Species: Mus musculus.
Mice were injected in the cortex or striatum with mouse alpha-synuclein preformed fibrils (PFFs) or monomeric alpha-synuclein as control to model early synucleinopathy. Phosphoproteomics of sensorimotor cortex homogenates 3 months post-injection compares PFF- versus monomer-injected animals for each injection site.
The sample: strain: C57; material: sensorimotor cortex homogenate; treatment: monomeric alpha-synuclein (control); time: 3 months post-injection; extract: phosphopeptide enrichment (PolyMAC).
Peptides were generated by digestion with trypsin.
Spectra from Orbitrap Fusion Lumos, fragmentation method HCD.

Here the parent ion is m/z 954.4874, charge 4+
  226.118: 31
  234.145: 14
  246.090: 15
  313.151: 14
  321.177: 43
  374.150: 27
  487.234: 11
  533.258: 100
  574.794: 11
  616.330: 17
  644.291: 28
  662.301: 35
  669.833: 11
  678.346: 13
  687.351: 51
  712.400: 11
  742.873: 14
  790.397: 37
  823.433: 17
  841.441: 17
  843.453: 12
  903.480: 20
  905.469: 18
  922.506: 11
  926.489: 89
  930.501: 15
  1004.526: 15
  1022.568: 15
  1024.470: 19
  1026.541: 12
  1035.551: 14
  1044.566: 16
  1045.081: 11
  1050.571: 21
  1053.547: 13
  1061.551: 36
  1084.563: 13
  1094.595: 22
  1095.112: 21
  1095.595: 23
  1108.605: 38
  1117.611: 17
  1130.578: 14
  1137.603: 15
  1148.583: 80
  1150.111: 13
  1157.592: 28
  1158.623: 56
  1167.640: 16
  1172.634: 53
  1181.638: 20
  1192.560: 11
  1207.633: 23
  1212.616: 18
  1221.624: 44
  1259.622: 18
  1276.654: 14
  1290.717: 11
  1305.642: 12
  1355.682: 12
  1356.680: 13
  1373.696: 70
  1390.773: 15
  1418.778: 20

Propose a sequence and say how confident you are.
MNQLLS(+79.97)RTPALSPQRPLTTQQPQSGTLKEPDSSK
Confidence in the match: 95%

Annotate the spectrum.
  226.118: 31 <internal PQ>
  234.145: 14 <y2>
  246.090: 15 <b2>
  313.151: 14 <internal SPQ>
  321.177: 43 <y3>
  374.150: 27 <b3>
  487.234: 11 <b4>
  533.258: 100 <y5>
  574.794: 11 <y11++>
  616.330: 17 <n/a>
  644.291: 28 <y6-H2O>
  662.301: 35 <y6>
  669.833: 11 <n/a>
  678.346: 13 <y13-H2O++>
  687.351: 51 <y13++>
  712.400: 11 <n/a>
  742.873: 14 <y14-NH3++>
  790.397: 37 <y7>
  823.433: 17 <n/a>
  841.441: 17 <n/a>
  843.453: 12 <n/a>
  903.480: 20 <y8>
  905.469: 18 <n/a>
  922.506: 11 <n/a>
  926.489: 89 <b8-H3PO4>
  930.501: 15 <n/a>
  1004.526: 15 <y9>
  1022.568: 15 <n/a>
  1024.470: 19 <b8>
  1026.541: 12 <n/a>
  1035.551: 14 <n/a>
  1044.566: 16 <b19-H3PO4++>
  1045.081: 11 <n/a>
  1050.571: 21 <n/a>
  1053.547: 13 <n/a>
  1061.551: 36 <y10>
  1084.563: 13 <b19-H2O++>
  1094.595: 22 <n/a>
  1095.112: 21 <n/a>
  1095.595: 23 <n/a>
  1108.605: 38 <b20-H3PO4++>
  1117.611: 17 <n/a>
  1130.578: 14 <y11-H2O>
  1137.603: 15 <n/a>
  1148.583: 80 <y11>
  1150.111: 13 <n/a>
  1157.592: 28 <b20++>
  1158.623: 56 <n/a>
  1167.640: 16 <n/a>
  1172.634: 53 <b21-H3PO4++>
  1181.638: 20 <n/a>
  1192.560: 11 <b10>
  1207.633: 23 <n/a>
  1212.616: 18 <b21-H2O++>
  1221.624: 44 <b21++>
  1259.622: 18 <y12-NH3>
  1276.654: 14 <n/a>
  1290.717: 11 <n/a>
  1305.642: 12 <b11>
  1355.682: 12 <y13-H2O>
  1356.680: 13 <y13-H2O iso1>
  1373.696: 70 <y13>
  1390.773: 15 <n/a>
  1418.778: 20 <n/a>

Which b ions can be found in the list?
b2, b3, b4, b8, b10, b11, b20 and b21.

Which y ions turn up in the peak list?
y2, y3, y5, y6, y7, y8, y9, y10, y11 and y13.